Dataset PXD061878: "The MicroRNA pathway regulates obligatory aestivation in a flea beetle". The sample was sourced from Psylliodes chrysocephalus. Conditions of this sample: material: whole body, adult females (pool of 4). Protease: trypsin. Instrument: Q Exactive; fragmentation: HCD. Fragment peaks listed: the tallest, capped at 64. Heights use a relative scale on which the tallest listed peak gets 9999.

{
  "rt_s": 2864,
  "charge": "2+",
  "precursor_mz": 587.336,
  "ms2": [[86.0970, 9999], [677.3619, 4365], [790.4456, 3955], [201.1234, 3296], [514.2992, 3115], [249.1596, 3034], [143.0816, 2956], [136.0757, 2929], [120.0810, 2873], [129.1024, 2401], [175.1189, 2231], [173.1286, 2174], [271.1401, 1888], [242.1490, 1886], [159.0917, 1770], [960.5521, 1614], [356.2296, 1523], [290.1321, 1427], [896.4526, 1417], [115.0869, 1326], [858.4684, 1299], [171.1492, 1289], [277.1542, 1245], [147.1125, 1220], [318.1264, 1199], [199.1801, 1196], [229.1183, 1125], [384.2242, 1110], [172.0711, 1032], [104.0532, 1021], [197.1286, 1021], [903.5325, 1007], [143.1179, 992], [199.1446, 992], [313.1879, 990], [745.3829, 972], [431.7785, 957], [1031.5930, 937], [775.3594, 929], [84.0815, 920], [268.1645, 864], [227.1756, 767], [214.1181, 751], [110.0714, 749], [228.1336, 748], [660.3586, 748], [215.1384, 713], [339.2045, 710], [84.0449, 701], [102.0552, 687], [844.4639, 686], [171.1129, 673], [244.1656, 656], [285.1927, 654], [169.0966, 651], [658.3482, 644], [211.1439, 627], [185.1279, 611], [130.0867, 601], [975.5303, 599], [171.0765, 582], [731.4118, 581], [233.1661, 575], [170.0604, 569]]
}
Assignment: AAAGLLYPLER (confident, 99%)
Mods: none
Elemental formula: C54H88N14O15
Monoisotopic mass: 1172.6554 Da
Explained intensity: 56%
Backbone bonds with an ion: 7 of 10
Measured neutral mass: 1172.657 Da
Annotated peaks: [(86.0970, "L/I immonium"), (677.3619, "y5"), (790.4456, "y6"), (514.2992, "y4"), (249.1596, "internal LY-CO"), (143.0816, "b2"), (136.0757, "Y immonium"), (175.1189, "y1"), (271.1401, "b4"), (242.1490, "internal AGL"), (960.5521, "y8"), (356.2296, "a5"), (115.0869, "a2"), (277.1542, "internal LY"), (199.1801, "internal LL-CO"), (384.2242, "b5"), (903.5325, "y7"), (143.1179, "internal GL-CO"), (313.1879, "internal AAGL"), (1031.5930, "y9"), (227.1756, "internal LL"), (214.1181, "b3"), (84.0449, "E-H2O immonium"), (102.0552, "E immonium"), (171.1129, "internal GL"), (211.1439, "internal PL")]